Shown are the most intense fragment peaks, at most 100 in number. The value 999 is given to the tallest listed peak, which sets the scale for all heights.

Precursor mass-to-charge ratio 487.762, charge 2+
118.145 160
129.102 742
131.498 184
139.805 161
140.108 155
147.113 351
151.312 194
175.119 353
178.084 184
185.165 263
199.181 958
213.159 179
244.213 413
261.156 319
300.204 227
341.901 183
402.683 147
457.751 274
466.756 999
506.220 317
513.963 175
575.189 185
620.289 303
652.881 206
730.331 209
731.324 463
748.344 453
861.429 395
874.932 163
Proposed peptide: IIQTEENK - secure, 99%
Molecular formula: C41H71N11O16 | Intensity explained: 45% | Bonds covered: 5 of 7 | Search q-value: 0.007 | Organism: Entamoeba histolytica | Measured neutral mass: 973.509 Da
Ion assignments: y1-H2O+ (129.102), y1+ (147.113), a2+ (199.181), y2+ (261.156), y5+ (620.289), y6-H2O+ (730.331), y6-NH3+ (731.324), y6+ (748.344), y7+ (861.429)

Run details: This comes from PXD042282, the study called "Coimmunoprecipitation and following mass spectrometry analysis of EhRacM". Derived from Entamoeba histolytica HM-1:IMSS. Sample conditions: strain: HM-1:IMSS; material: trophozoites; genotype: empty vector (pEhEx-HA mock); treatment: DSP crosslinking; medium: BIS medium; extract: anti-HA co-immunoprecipitation eluate. For digestion, trypsin was used. MS instrument: Orbitrap Fusion Lumos.